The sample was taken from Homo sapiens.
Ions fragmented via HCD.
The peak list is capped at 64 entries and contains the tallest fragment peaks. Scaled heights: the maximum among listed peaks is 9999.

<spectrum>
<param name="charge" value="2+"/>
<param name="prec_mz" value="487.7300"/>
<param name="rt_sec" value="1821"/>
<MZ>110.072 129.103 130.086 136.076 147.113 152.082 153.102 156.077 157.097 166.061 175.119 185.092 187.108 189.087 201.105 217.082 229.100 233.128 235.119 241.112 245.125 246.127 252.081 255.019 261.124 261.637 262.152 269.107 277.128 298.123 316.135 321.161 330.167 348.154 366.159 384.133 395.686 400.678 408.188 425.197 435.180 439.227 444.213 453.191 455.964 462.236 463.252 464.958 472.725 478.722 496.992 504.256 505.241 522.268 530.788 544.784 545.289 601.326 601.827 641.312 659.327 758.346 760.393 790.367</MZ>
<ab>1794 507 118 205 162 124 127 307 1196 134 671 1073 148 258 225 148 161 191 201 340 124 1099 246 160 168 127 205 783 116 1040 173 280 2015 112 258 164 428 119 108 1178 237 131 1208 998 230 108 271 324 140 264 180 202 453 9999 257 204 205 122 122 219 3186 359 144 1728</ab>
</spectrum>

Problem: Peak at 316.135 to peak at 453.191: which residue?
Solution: That is a gap of 137.056, so it matches histidine (H) (residue mass 137.059).

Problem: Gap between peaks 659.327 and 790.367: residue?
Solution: Measured gap 131.040 versus residue mass 131.040: a match to methionine (M).

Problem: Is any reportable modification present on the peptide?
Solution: Nope.

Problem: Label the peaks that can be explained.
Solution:
mz,ion
175.119,y1 +R
262.152,y2 +S
522.268,y4 +PY
261.637,y4++
659.327,y5 +H
330.167,y5++
790.367,y6 +M
395.686,y6++
444.213,y7++ +P
185.092,b2 +SP
316.135,b3 +M
453.191,b4 +H
400.678,b7++ +PYS
245.125,y2-NH3
408.188,y3-NH3
504.256,y4-H2O
505.241,y4-NH3
641.312,y5-H2O
321.161,y5-H2O++
298.123,b3-H2O
435.180,b4-H2O
348.154,b6-H2O++
157.097,a2
425.197,a4
478.722,precursor-H2O++
201.105,int. PM-CO
229.100,int. PM
233.128,int. PY-CO
235.119,int. HP
241.112,int. MH-CO
261.124,int. PY
269.107,int. MH
366.159,int. PMH
110.072,imm. H
136.076,imm. Y

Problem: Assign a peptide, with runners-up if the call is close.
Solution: {"SPMHPYSR": "99%"}